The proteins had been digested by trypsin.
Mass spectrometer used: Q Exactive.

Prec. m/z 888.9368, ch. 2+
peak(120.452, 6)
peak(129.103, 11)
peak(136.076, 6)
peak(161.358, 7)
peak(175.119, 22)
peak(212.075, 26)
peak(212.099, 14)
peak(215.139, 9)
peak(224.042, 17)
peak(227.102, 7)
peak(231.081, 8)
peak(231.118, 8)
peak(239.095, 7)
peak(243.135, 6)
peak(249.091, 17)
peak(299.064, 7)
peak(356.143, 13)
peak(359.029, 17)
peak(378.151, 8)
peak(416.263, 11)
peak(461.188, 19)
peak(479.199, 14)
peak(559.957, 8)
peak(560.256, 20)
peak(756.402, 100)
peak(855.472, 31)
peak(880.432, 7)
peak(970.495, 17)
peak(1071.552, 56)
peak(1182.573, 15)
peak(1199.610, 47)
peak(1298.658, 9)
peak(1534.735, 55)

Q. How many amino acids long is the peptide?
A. 15 residues.

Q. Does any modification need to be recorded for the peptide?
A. Yes; oxidation on M3.

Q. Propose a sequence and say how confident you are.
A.
- VMM(+15.99)TVQTDVPQDQIR (prob. 0.98)

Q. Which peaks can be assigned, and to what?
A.
y1 175.12
y3 416.26
y6 756.40
y7 855.47
y8 970.50
y9 1071.55
y10 1199.61
y11 1298.66
b2 231.12
b3 378.15
b4 479.20
y10-NH3 1182.57
b4-H2O 461.19
b5-H2O 560.26
p-NH3(2+) 880.43
int(M(+15.99)T-H2O) 231.08
int(M(+15.99)T) 249.09